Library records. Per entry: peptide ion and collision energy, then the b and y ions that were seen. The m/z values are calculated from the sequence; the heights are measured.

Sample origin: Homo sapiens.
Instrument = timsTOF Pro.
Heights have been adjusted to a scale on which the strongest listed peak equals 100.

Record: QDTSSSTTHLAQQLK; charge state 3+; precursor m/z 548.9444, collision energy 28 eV
244.093 51 b2
260.197 32 y2
345.140 43 b3
388.255 34 y3
469.775 38 y8++
516.314 20 y4
519.205 31 b5
520.298 56 y9++
563.814 47 y10++
587.351 37 y5
607.330 100 y11++
629.289 49 b12++
650.846 80 y12++
700.435 57 y6
701.370 41 y13++
707.284 32 b7
749.860 92 b14++
758.884 60 y14++
837.494 37 y7
938.542 27 y8
1039.589 19 y9

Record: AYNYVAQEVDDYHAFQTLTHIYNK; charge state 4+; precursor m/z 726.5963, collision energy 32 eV
235.108 36 b2
261.156 19 y2
349.151 100 b3
388.208 25 y6++
424.219 22 y3
512.214 65 b4
537.303 56 y4
559.304 33 y9++
611.282 24 b5
668.356 46 y11++
674.362 17 y5
682.320 20 b6
736.886 31 y12++
775.410 35 y6
810.378 16 b7
818.418 22 y13++
875.931 20 y14++
888.494 19 y7
933.444 35 y15++
939.421 38 b8
982.979 28 y16++
989.541 15 y8
1038.489 37 b9
1047.500 55 y17++
1111.529 34 y18++
1117.600 19 y9
1147.048 54 y19++
1196.582 30 y20++
1264.668 16 y10
1268.543 15 b11
1335.706 10 y11

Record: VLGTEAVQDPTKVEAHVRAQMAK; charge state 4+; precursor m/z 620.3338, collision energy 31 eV
352.697 37 y6++
470.761 38 y8++
500.271 24 b5
571.309 16 b6
620.333 41 b12++
620.335 39 y11++
670.377 36 b7
684.382 66 y12++
704.387 28 y6
783.433 100 y14++
838.436 45 b16++
887.970 79 b17++
940.515 19 y8
966.021 36 b18++
1011.552 25 y9
1054.549 16 y19++

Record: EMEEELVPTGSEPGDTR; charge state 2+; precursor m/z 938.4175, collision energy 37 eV
261.090 46 b2
276.167 46 y2
519.176 38 b4
545.268 59 y5
648.218 36 b5
674.310 33 y6
761.302 59 b6
761.342 23 y7
860.371 31 b7
919.412 47 y9
1016.464 100 y10
1058.471 42 b9
1115.493 56 b10
1115.533 30 y11
1228.617 38 y12
1331.567 13 b12

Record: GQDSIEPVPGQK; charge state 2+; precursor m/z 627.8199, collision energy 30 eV
301.114 59 b3
388.146 54 b4
429.246 100 y4
501.230 50 b5
528.314 75 y5
625.367 76 y6
630.273 20 b6
727.326 67 b7
754.409 46 y7
826.394 31 b8
867.493 33 y8
923.447 26 b9
954.525 28 y9
1069.552 37 y10

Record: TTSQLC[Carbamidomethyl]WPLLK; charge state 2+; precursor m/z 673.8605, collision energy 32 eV
418.193 84 b4
470.334 99 y4
531.277 79 b5
656.413 40 y5
691.308 95 b6
816.444 88 y6
929.528 43 y7
1057.586 100 y8
1144.618 66 y9
1200.608 20 b10

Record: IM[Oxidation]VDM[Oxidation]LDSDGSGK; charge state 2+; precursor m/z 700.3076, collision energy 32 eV
261.127 79 b2
348.188 94 y4
360.195 92 b3
550.247 100 y6
735.342 64 b6
778.358 90 y8
925.393 48 y9
937.401 35 b8
1040.420 75 y10
1139.489 46 y11

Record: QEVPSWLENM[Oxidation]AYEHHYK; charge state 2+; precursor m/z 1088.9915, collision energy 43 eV
447.235 87 y3
541.262 83 b5
947.437 85 y7
1301.583 65 b11
1337.558 100 y10

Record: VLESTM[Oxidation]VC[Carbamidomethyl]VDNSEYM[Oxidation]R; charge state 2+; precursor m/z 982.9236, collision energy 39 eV
322.154 45 y2
342.202 64 b3
485.218 50 y3
530.282 100 b5
614.260 69 y4
677.317 35 b6
701.292 9 y5
776.386 71 b7
930.362 45 y7
936.417 63 b8
1035.485 38 b9
1288.530 20 y10

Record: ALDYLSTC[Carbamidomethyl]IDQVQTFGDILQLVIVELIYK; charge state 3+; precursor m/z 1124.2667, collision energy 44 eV
300.155 84 b3
310.176 100 y2
423.260 52 y3
463.219 80 b4
536.344 40 y4
576.303 95 b5
663.335 95 b6
665.387 88 y5
665.921 51 y11++
764.383 66 b7
764.455 18 y6
779.976 78 y13++
808.487 33 y14++
877.539 83 y7
924.413 21 b8
976.608 45 y8
996.574 94 y17++
1037.497 33 b9
1089.692 25 y9
1152.524 52 b10
1217.750 26 y10
1330.834 49 y11
1379.651 28 b12
1443.918 54 y12
1507.710 8 b13

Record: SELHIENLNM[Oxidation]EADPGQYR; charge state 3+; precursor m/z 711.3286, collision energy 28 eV
310.661 56 y5++
338.182 33 y2
368.175 27 y6++
467.225 21 b4
468.215 27 y8++
468.743 64 b8++
523.262 21 y4
525.764 29 b9++
541.732 47 y9++
580.309 99 b5
598.754 59 y10++
599.282 100 b10++
620.315 95 y5
655.296 44 y11++
663.803 27 b11++
699.322 37 b12++
709.352 30 b6
712.317 26 y12++
735.342 47 y6
756.835 29 b13++
806.379 27 y7
823.394 12 b7
833.872 14 b15++
935.422 42 y8
936.479 33 b8
958.452 54 y16++
1050.521 52 b9
1082.457 23 y9
1197.557 24 b10
1326.599 4 b11

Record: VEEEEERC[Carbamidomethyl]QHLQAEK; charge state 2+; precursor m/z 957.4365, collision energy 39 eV
229.118 100 b2
347.193 56 y3
588.335 93 y5
725.394 82 y6
1439.622 9 b11

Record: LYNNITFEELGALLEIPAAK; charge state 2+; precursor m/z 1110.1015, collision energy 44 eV
289.187 29 y3
386.240 47 y4
391.198 67 b3
499.324 33 y5
505.241 91 b4
618.325 83 b5
628.366 38 y6
719.372 28 b6
741.451 46 y7
854.535 20 y8
866.441 38 b7
925.572 100 y9
982.593 91 y10
995.483 20 b8
1124.526 29 b9
1224.720 12 y12
1237.610 26 b10
1294.631 56 b11
1353.762 5 y13
1365.668 43 b12
1601.879 7 y15